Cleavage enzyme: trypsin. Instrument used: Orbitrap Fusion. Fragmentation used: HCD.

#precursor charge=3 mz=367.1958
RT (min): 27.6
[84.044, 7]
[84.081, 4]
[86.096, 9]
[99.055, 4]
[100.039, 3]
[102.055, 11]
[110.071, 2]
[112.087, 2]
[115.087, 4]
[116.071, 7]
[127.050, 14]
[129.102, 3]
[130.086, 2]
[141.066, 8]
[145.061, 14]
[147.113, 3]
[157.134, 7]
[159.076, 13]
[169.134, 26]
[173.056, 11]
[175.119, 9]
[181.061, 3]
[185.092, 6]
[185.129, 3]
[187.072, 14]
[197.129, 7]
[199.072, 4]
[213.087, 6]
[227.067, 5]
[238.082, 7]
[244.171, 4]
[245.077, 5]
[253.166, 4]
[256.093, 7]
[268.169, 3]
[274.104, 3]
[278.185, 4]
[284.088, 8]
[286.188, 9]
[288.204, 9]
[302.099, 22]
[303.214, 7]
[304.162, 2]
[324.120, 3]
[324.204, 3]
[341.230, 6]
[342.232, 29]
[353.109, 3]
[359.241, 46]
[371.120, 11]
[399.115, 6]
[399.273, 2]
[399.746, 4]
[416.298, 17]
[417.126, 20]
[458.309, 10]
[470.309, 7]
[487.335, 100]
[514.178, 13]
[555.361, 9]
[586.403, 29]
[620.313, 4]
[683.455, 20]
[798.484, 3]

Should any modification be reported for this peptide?
Yes, it carries cyclisation to pyroglutamate on the N-terminus.

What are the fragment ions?
84.044 a_1
84.081 Imm-K-NH3
86.096 Imm-L/I
102.055 Imm-E
112.087 Imm-R-NH3
175.119 y_1
181.061 b_2-H2O
199.072 b_2
288.204 y_2
341.230 y_3-H2O
359.241 y_3
458.309 y_4
514.178 b_5
586.403 y_5

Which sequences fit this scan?
[Gln->pyro-Glu]-QSEEGKVALR, 0.99

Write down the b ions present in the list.
b2 and b5.

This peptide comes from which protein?
Ribosome-recycling factor, chloroplastic (RRF, Q9M1X0), residues 210 to 219 (other genes whose proteins hold it: 2).

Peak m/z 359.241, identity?
m/z 359.241 corresponds to y_3, i.e. the last 3 residues (ALR), charge 1+.